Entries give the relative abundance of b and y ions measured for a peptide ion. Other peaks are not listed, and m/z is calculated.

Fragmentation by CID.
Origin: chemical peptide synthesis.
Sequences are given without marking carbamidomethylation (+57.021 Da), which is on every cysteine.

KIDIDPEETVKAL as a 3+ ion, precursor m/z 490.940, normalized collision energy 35
    [166.121, 1%] (y3^2+)
    [179.110, 1%] (b3^2+)
    [203.139, 9%] (y2)
    [215.655, 1%] (y4^2+)
    [242.186, 2%] (b2)
    [266.179, 6%] (y5^2+)
    [293.166, 2%] (b5^2+)
    [330.700, 8%] (y6^2+)
    [331.234, 18%] (y3)
    [341.692, 12%] (b6^2+)
    [357.213, 3%] (b3)
    [395.221, 2%] (y7^2+)
    [406.213, 30%] (b7^2+)
    [430.302, 21%] (y4)
    [443.748, 29%] (y8^2+)
    [470.297, 45%] (b4)
    [470.735, 45%] (b8^2+)
    [501.261, 6%] (y9^2+)
    [521.259, 16%] (b9^2+)
    [531.350, 38%] (y5)
    [557.803, 2%] (y10^2+)
    [570.793, 8%] (b10^2+)
    [585.324, 62%] (b5)
    [615.317, 3%] (y11^2+)
    [634.840, 17%] (b11^2+)
    [660.393, 31%] (y6)
    [670.359, 100%] (b12^2+)
    [682.377, 8%] (b6)
    [789.435, 1%] (y7)
    [811.420, 23%] (b7)
    [886.488, 1%] (y8)
    [940.462, 4%] (b8)
    [1001.515, 1%] (y9)
    [1041.510, 1%] (b9)
    [1140.578, 7%] (b10)

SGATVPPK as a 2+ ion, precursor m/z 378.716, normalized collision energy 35
    [145.061, 14%] (b2)
    [147.113, 20%] (y1)
    [216.098, 15%] (b3)
    [244.166, 15%] (y2)
    [271.171, 4%] (y5^2+)
    [306.689, 13%] (y6^2+)
    [317.146, 26%] (b4)
    [335.200, 11%] (y7^2+)
    [341.218, 100%] (y3)
    [416.214, 27%] (b5)
    [440.287, 44%] (y4)
    [513.267, 22%] (b6)
    [541.334, 42%] (y5)
    [610.320, 18%] (b7)
    [612.372, 23%] (y6)
    [669.393, 3%] (y7)

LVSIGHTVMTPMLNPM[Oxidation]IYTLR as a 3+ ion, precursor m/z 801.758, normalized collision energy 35
    [288.203, 2%] (y2)
    [300.192, 1%] (b3)
    [304.182, 1%] (b6^2+)
    [333.203, 1%] (y5^2+)
    [389.251, 8%] (y3)
    [404.240, 1%] (b8^2+)
    [413.276, 1%] (b4)
    [455.247, 37%] (y7^2+)
    [469.760, 2%] (b9^2+)
    [470.297, 2%] (b5)
    [512.268, 2%] (y8^2+)
    [520.284, 4%] (b10^2+)
    [552.314, 29%] (y4)
    [568.810, 8%] (y9^2+)
    [607.356, 3%] (b6)
    [634.331, 23%] (y10^2+)
    [665.398, 19%] (y5)
    [682.857, 100%] (y11^2+)
    [690.873, 32%] (b13^2+)
    [708.404, 6%] (b7)
    [733.381, 39%] (y12^2+)
    [747.894, 71%] (b14^2+)
    [796.420, 5%] (b15^2+)
    [807.472, 9%] (b8)
    [812.433, 1%] (y6)
    [848.435, 5%] (y14^2+)
    [869.938, 2%] (b16^2+)
    [909.486, 63%] (y7)
    [926.480, 11%] (b17^2+)
    [938.513, 15%] (b9)
    [967.488, 2%] (y16^2+)
    [1023.529, 22%] (y8)
    [1039.560, 73%] (b10)
    [1058.536, 3%] (b19^2+)
    [1096.057, 19%] (y19^2+)
    [1115.078, 7%] (b20^2+)
    [1136.613, 6%] (y9)
    [1145.591, 1%] (y20^2+)
    [1267.654, 12%] (y10)
    [1364.707, 2%] (y11)
    [1380.738, 4%] (b13)
    [1494.781, 9%] (b14)

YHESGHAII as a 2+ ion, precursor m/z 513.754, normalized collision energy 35
    [227.145, 1%] (y4^2+)
    [245.186, 12%] (y2)
    [259.106, 1%] (b4^2+)
    [299.171, 1%] (y6^2+)
    [301.130, 37%] (b2)
    [316.223, 3%] (y3)
    [356.146, 13%] (b6^2+)
    [391.664, 79%] (b7^2+)
    [430.172, 12%] (b3)
    [432.222, 18%] (y8^2+)
    [448.206, 100%] (b8^2+)
    [453.282, 2%] (y4)
    [517.204, 1%] (b4)
    [574.226, 2%] (b5)
    [597.336, 7%] (y6)
    [711.284, 10%] (b6)
    [726.378, 28%] (y7)
    [782.322, 28%] (b7)
    [863.437, 1%] (y8)
    [895.406, 6%] (b8)

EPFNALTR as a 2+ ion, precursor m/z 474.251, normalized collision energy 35
    [175.119, 24%] (y1)
    [227.103, 1%] (b2)
    [276.167, 100%] (y2)
    [287.669, 1%] (y5^2+)
    [361.203, 42%] (y6^2+)
    [374.171, 1%] (b3)
    [389.251, 93%] (y3)
    [409.730, 4%] (y7^2+)
    [460.288, 37%] (y4)
    [488.214, 1%] (b4)
    [559.251, 2%] (b5)
    [574.331, 25%] (y5)
    [672.335, 1%] (b6)
    [721.399, 12%] (y6)
    [773.383, 1%] (b7)
    [818.452, 5%] (y7)

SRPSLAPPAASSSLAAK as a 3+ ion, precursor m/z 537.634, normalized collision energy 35
    [171.100, 1%] (b3^2+)
    [218.150, 1%] (y2)
    [244.140, 1%] (b2)
    [245.155, 1%] (y5^2+)
    [271.158, 1%] (b5^2+)
    [288.671, 1%] (y6^2+)
    [289.187, 1%] (y3)
    [306.677, 2%] (b6^2+)
    [332.187, 1%] (y7^2+)
    [341.193, 1%] (b3)
    [355.203, 10%] (b7^2+)
    [367.706, 1%] (y8^2+)
    [402.271, 3%] (y4)
    [403.730, 4%] (b8^2+)
    [428.225, 1%] (b4)
    [439.248, 8%] (b9^2+)
    [451.751, 2%] (y10^2+)
    [474.767, 9%] (b10^2+)
    [489.303, 2%] (y5)
    [500.277, 100%] (y11^2+)
    [518.283, 5%] (b11^2+)
    [541.309, 1%] (b5)
    [561.799, 2%] (b12^2+)
    [576.335, 3%] (y6)
    [605.315, 1%] (b13^2+)
    [612.346, 47%] (b6)
    [635.854, 1%] (y14^2+)
    [661.857, 1%] (b14^2+)
    [663.367, 6%] (y7)
    [684.380, 4%] (y15^2+)
    [697.375, 3%] (b15^2+)
    [709.399, 1%] (b7)
    [732.894, 2%] (b16^2+)
    [734.404, 4%] (y8)
    [762.431, 1%] (y16^2+)
    [805.441, 2%] (y9)
    [806.452, 1%] (b8)
    [877.489, 1%] (b9)
    [902.494, 9%] (y10)
    [948.526, 1%] (b10)
    [999.547, 1%] (y11)
    [1035.558, 1%] (b11)
    [1070.584, 1%] (y12)

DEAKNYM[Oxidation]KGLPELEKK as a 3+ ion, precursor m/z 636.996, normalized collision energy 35
    [245.077, 15%] (b2)
    [259.171, 1%] (y4^2+)
    [275.208, 16%] (y2)
    [316.114, 5%] (b3)
    [361.161, 1%] (b6^2+)
    [372.219, 19%] (y6^2+)
    [404.250, 2%] (y3)
    [428.761, 1%] (y7^2+)
    [444.209, 2%] (b4)
    [457.271, 13%] (y8^2+)
    [498.726, 3%] (b8^2+)
    [517.334, 12%] (y4)
    [521.319, 6%] (y9^2+)
    [527.237, 5%] (b9^2+)
    [558.252, 6%] (b5)
    [583.779, 23%] (b10^2+)
    [594.836, 5%] (y10^2+)
    [632.306, 1%] (b11^2+)
    [646.377, 3%] (y5)
    [676.368, 4%] (y11^2+)
    [696.827, 8%] (b12^2+)
    [721.315, 7%] (b6)
    [733.390, 33%] (y12^2+)
    [743.430, 100%] (y6)
    [753.369, 9%] (b13^2+)
    [797.437, 17%] (y13^2+)
    [817.890, 47%] (b14^2+)
    [832.956, 40%] (y14^2+)
    [856.514, 7%] (y7)
    [868.351, 9%] (b7)
    [881.938, 60%] (b15^2+)
    [897.477, 1%] (y15^2+)
    [913.535, 32%] (y8)
    [996.445, 8%] (b8)
    [1041.630, 4%] (y9)
    [1053.467, 1%] (b9)
    [1166.551, 10%] (b10)
    [1188.666, 1%] (y10)
    [1263.604, 1%] (b11)
    [1351.729, 1%] (y11)
    [1392.646, 1%] (b12)
    [1465.772, 1%] (y12)
    [1505.730, 1%] (b13)
    [1634.773, 1%] (b14)

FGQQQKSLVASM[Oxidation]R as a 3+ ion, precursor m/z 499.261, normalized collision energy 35
    [161.581, 1%] (y2^2+)
    [175.119, 1%] (y1)
    [205.097, 2%] (y3^2+)
    [205.097, 2%] (b2)
    [240.615, 5%] (y4^2+)
    [290.150, 13%] (y5^2+)
    [322.154, 3%] (y2)
    [333.156, 5%] (b3)
    [346.692, 2%] (y6^2+)
    [402.704, 7%] (b7^2+)
    [409.186, 35%] (y3)
    [454.255, 5%] (y8^2+)
    [459.246, 37%] (b8^2+)
    [461.214, 7%] (b4)
    [480.223, 100%] (y4)
    [508.780, 17%] (b9^2+)
    [518.284, 3%] (y9^2+)
    [544.298, 11%] (b10^2+)
    [579.292, 79%] (y5)
    [582.314, 7%] (y10^2+)
    [587.814, 4%] (b11^2+)
    [589.273, 23%] (b5)
    [646.343, 7%] (y11^2+)
    [661.332, 2%] (b12^2+)
    [674.854, 14%] (y12^2+)
    [692.376, 6%] (y6)
    [717.368, 8%] (b6)
    [779.408, 4%] (y7)
    [804.400, 5%] (b7)
    [907.503, 1%] (y8)
    [917.484, 12%] (b8)
    [1016.552, 1%] (b9)
    [1035.562, 1%] (y9)
    [1087.589, 1%] (b10)